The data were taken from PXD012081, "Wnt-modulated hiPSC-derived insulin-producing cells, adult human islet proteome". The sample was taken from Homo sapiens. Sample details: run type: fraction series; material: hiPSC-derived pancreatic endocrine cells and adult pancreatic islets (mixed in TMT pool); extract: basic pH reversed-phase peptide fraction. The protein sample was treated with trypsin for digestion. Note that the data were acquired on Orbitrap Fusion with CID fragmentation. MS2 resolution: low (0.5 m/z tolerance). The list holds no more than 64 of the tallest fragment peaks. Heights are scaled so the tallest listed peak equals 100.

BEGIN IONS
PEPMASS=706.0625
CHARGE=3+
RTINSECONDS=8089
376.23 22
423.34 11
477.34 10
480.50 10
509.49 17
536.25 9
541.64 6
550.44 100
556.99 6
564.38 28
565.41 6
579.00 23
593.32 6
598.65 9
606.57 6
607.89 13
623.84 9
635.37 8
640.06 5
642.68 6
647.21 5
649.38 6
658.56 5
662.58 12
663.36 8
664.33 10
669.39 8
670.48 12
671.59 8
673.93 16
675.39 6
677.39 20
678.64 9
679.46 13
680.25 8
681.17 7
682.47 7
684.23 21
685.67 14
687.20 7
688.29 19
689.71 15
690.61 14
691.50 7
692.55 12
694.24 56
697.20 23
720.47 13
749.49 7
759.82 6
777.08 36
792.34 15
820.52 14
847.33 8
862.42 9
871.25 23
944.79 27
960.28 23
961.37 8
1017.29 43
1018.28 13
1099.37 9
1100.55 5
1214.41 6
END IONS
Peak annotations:
376.23 → y1+
477.34 → y2+
564.38 → y3+
677.39 → y4+
792.34 → y5+
550.44 → y8++
579.00 → y9++
635.37 → y10++
687.20 → b5+
847.33 → b6+
960.28 → b7+
1017.29 → b8+
509.49 → b8++
720.47 → b12++
777.08 → b13++
820.52 → b14++
871.25 → b15++
669.39 → b5-H2O+
565.41 → y3+ 13C
961.37 → b7+ 13C
1018.28 → b8+ 13C
Likeliest peptide: [TMT6plex]-AVSAEC[Carbamidomethyl]LGPPLDISTK[TMT6plex]
Confidence: confident
Other contenders: none in contention
Modifications: a TMT 6/10/11-plex tag on the N-terminus, carbamidomethylation on C6 and a TMT 6/10/11-plex tag on K16 | Formula: C87[13C]8H160N20[15N]2O29S | Precursor mass error: +0.3 ppm | Intensity explained: 48% | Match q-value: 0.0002 | Observed mass: 2115.166 Da | Order not fixed by the main ion series: A1-E5, P9-L11